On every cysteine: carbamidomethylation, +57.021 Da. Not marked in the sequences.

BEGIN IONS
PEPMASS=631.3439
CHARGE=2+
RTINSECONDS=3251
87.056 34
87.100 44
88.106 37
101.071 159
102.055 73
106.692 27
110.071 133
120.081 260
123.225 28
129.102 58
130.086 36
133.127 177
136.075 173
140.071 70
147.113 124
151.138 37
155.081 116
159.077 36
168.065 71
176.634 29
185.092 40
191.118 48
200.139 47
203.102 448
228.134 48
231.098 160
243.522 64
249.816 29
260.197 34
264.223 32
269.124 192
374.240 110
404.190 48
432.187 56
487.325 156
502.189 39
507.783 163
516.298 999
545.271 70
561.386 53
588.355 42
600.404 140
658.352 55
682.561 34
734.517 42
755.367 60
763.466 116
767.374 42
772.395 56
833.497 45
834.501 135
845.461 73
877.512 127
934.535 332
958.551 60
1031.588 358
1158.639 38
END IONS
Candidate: TEPGNYIINIK - 99%
Monoisotopic mass: 1260.6714 Da | Matched intensity: 67% | Observed mass: 1260.673 Da | Residues the ladder does not order: T1-E2
Fragment matches:
87.056,imm. N
102.055,imm. E
129.102,y1-H2O
130.086,y1-NH3
136.075,imm. Y
147.113,y1
155.081,internal-PG
200.139,internal-IN-CO
203.102,a2
228.134,internal-IN
231.098,b2
260.197,y2
269.124,internal-PGN
374.240,y3
432.187,internal-PGNY
487.325,y4
507.783,y9-NH3 2+
516.298,y9 2+
545.271,internal-PGNYI
600.404,y5
658.352,internal-PGNYII
763.466,y6
877.512,y7
934.535,y8
1031.588,y9

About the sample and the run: Biological source: Homo sapiens. Sample conditions: strain: HCA2-hTert; material: primary fibroblasts; genotype: wild type; treatment: heavy SILAC labeling (13C6 Arg, 13C6 Lys); time: 4 days of labeling; medium: SILAC MEM with 15% dialyzed FBS; setting: confluent quiescent culture; fraction: 8. Spectra were acquired by HCD fragmentation.